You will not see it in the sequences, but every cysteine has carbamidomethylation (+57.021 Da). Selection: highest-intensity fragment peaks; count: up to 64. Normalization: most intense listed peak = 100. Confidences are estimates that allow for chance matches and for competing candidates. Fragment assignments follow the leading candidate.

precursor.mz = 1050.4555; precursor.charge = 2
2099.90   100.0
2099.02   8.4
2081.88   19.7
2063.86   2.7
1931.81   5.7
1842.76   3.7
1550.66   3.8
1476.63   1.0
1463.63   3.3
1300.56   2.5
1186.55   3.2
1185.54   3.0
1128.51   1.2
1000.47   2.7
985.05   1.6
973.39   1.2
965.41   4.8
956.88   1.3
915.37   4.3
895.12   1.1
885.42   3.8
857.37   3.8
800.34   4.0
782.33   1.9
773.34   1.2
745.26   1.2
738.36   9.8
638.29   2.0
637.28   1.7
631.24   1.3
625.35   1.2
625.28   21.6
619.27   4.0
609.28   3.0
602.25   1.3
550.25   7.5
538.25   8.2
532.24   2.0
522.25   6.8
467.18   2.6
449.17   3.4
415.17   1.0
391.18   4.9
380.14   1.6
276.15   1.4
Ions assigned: y(2) at 276.15, int(SEY) at 380.14, y(3) at 391.18, int(SEYS) at 467.18, a(5) at 522.25, b(5)-H2O at 532.24, y(4) at 538.25, b(5) at 550.25, a(6) at 609.28, b(6)-H2O at 619.27, y(5) at 625.28, b(6) at 637.28, y(6) at 738.36, b(7)-H2O at 782.33, b(7) at 800.34, y(14) 2+ at 857.37, y(7) at 885.42, b(8) at 915.37, y(16)-NH3 2+ at 956.88, y(16) 2+ at 965.41, y(9) at 1128.51, y(10) at 1185.54, y(10) M+1 at 1186.55, y(11) at 1300.56, y(12) at 1463.63, y(13) at 1550.66, y(15) at 1842.76, prec at 2099.90
Call: GISEYSYDGENFLSFDEK
Certainty: very high
Modified residues: none
Matched intensity: 79%
Residues whose order the peaks leave open: G1-I2, E10-N11, E17-K18

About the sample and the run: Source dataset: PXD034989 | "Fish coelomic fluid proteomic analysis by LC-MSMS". The enzyme used for digestion was trypsin. Measurements were performed with timsTOF Pro as the instrument.